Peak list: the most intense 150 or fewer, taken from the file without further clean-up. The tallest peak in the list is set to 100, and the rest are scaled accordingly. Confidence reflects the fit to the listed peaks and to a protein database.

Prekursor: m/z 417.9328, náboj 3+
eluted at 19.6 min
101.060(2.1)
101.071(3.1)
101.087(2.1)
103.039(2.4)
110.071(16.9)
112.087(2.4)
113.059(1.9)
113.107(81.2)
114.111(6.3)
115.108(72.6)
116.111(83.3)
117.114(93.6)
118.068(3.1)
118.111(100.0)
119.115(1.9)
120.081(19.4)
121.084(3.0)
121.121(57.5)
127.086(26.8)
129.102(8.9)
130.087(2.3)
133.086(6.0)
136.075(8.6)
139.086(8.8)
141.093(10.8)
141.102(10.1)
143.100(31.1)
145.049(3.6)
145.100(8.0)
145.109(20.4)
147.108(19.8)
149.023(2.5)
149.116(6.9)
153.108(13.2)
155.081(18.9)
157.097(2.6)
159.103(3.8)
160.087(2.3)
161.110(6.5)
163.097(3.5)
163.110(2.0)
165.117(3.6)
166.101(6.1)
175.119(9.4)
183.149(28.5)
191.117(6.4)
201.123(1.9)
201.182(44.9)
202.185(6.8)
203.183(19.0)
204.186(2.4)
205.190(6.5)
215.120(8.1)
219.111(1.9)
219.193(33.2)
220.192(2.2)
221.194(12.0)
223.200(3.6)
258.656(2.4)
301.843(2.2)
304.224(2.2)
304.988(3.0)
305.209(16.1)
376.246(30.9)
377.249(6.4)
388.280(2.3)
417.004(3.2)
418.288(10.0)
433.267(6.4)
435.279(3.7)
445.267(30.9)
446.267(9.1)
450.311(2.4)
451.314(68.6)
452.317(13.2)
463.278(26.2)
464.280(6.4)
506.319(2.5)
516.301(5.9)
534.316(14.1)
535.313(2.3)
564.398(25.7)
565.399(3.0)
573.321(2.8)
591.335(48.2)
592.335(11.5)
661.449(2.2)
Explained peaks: y(1) +K[iTRAQ8plex] = 451.314, y(2) +L = 564.398, y(3) +P = 661.449, b(1) +[iTRAQ8plex]-A = 376.246, b(2) +S = 463.278, b(3) +A = 534.316, b(4) +G = 591.335, b(2)-H2O = 445.267, b(3)-H2O = 516.301, b(4)-H2O = 573.321, a(2) = 435.279, a(3) = 506.319, whole tag = 305.209, reporter ion = 113.107, reporter ion = 114.111, reporter ion = 115.108, reporter ion = 116.111, reporter ion = 117.114, reporter ion = 118.111, reporter ion = 119.115, reporter ion = 121.121, b(1)+i = 377.249, b(2)-H2O+i = 446.267, y(1)+i = 452.317, b(2)+i = 464.280, y(2)+i = 565.399, b(4)+i = 592.335
Candidates, best first:
#1 [iTRAQ8plex]-ASAGPLK[iTRAQ8plex] [0.99]
PTMs: an iTRAQ 8-plex tag on the N-terminus and an iTRAQ 8-plex tag on K7
Matched intensity: 61%
Bonds covered: 6 of 6
Precursor neutral mass: 1250.777 Da

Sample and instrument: Species of origin: Drosophila melanogaster. The peptides come from proteins digested with trypsin. Instrument used: Q Exactive HF. Fragmentation used: HCD.